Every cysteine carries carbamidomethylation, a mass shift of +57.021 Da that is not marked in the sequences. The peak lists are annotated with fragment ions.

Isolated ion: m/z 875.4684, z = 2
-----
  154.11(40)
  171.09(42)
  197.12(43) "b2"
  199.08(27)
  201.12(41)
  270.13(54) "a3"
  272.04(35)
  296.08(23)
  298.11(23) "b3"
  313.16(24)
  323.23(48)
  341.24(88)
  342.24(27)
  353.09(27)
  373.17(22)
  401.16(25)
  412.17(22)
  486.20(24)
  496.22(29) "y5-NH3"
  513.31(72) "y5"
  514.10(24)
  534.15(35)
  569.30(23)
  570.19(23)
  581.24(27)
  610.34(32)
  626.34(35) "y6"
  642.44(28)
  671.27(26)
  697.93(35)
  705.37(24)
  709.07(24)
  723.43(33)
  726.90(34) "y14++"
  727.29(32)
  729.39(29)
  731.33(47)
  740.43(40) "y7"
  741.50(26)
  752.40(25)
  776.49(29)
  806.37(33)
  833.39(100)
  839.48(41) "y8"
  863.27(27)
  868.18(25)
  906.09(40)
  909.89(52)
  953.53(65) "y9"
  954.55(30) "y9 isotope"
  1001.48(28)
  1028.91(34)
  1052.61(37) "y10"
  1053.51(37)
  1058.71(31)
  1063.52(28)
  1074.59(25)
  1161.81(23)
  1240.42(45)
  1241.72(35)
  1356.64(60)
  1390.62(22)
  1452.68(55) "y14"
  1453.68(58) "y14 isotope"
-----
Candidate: VPTPDGMVNVNIPAGIR
Estimated probability: 99%
PTMs: none
Calculated mass: 1748.9243 Da
Precursor mass error: -1.2 ppm
Protein: Heat shock protein DnaJ-like (Tery_4397, Q10WI9)
Position in protein: 258-274
Species: Trichodesmium erythraeum
Order taken from the database: V1-P2, P4-M7, P13-R17

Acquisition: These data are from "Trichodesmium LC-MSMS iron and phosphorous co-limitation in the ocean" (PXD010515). Taxon: Trichodesmium erythraeum IMS101. Trichodesmium erythraeum IMS101 was grown under replete, iron-limited, phosphorus-limited and Fe/P co-limited conditions. Cell lines had been selected under 380 or 750 ppm CO2 for about 7 years. The study compares label-free proteomes across nutrient and CO2 treatments with three biological replicates each. The proteins had been digested by trypsin. Spectra from Orbitrap Fusion. The fragment scans are low resolution (about ±0.5 m/z).